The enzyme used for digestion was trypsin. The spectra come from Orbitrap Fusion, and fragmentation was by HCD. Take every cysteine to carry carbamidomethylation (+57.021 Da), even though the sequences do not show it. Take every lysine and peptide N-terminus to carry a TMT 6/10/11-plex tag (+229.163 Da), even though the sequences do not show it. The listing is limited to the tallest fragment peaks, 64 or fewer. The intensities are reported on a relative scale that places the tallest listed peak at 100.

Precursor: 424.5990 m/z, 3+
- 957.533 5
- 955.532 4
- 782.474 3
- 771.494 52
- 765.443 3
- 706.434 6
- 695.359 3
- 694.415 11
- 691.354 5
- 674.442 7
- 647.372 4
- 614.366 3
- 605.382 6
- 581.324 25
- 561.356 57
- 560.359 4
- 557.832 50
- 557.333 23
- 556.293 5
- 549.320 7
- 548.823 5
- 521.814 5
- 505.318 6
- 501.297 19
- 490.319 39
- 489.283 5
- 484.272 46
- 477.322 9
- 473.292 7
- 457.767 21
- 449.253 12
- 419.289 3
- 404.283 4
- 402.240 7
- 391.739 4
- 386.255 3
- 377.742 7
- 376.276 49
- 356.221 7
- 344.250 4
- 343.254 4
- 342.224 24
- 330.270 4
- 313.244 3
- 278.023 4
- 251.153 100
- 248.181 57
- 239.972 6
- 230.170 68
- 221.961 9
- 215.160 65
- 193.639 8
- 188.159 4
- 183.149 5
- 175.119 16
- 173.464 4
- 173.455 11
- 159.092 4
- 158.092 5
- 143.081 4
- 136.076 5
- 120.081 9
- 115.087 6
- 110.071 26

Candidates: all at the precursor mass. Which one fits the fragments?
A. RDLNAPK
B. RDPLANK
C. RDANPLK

Pick B, RDPLANK.

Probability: 99%
Peak annotations: b2²⁺ 251.15 | intact tag 230.17 | y3 561.36 | y5 771.49 | y1 376.28 | b2-NH3 484.27 | y2 490.32 | b3-NH3 581.32 | b2 501.30 | b4-NH3 694.42 | b1²⁺ 193.64 | y2-NH3 473.29 | y4 674.44 | b4²⁺ 356.22 | b5²⁺ 391.74 | b5-NH3 765.44 | b5 782.47